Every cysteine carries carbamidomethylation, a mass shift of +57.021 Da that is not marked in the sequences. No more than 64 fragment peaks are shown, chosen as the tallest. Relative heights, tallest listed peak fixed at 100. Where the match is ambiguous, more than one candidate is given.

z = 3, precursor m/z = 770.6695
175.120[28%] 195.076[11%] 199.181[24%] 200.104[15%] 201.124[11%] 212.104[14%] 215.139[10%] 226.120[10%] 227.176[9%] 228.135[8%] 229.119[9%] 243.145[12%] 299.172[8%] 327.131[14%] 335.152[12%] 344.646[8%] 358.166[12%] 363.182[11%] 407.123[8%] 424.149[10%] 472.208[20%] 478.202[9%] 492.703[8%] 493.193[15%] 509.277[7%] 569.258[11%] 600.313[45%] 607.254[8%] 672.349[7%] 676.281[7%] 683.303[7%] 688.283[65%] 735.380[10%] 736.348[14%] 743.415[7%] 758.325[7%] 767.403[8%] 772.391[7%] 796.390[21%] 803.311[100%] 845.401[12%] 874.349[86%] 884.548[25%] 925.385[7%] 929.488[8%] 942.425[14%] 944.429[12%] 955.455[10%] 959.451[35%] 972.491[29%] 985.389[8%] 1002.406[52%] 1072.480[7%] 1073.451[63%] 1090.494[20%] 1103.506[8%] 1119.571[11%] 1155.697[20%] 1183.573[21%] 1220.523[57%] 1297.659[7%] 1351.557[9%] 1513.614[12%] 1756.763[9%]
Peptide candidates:
#1 NPNDIELYMFAQAN[Deamidated]SEHCR (98%)
PTMs: deamidation on N14
Formula: C97H144N28O34S2
Theoretical neutral mass: 2308.9841 Da
Explained intensity: 64%
Precursor neutral mass: 2308.987 Da
Stretches of unproven order: N1-P2, N3-I5, S15-E16
Annotated peaks: 175.12 y1 +R, 335.15 y2 +C, 472.21 y3 +H, 688.28 y5 +SE, 344.65 y5++, 803.31 y6 +N[Deamidated], 874.35 y7 +A, 1002.41 y8 +Q, 1073.45 y9 +A, 1220.52 y10 +F, 1351.56 y11 +M, 676.28 y11++, 1756.76 y14 +ELY, 212.10 b2 +NP, 683.30 b6, 796.39 b7 +L, 959.45 b8 +Y, 1090.49 b9 +M, 985.39 y8-NH3, 492.70 y8-H2O++, 493.19 y8-NH3++, 195.08 b2-NH3, 424.15 b4-NH3, 942.43 b8-NH3, 1072.48 b9-H2O, 200.10 int. AQ, 201.12 int. DI-CO, 229.12 int. DI, 327.13 int. PND, 569.26 int. PNDIE

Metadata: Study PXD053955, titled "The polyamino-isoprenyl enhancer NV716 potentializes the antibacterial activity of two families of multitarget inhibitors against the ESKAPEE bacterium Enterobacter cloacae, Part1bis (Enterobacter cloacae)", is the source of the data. The sample material stems from Enterobacter cloacae. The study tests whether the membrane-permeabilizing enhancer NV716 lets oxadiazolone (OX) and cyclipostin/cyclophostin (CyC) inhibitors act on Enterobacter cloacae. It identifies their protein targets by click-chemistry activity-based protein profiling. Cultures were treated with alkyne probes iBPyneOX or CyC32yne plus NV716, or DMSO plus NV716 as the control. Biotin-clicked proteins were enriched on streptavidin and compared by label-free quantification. Recorded for this sample: strain: ATCC 23355; material: cell lysate; extract: streptavidin enrichment of click-labelled proteins. The protease here was trypsin. Instrument used: Q Exactive Plus. Fragment peaks have been charge-reduced to 1+ wherever their charge could be determined.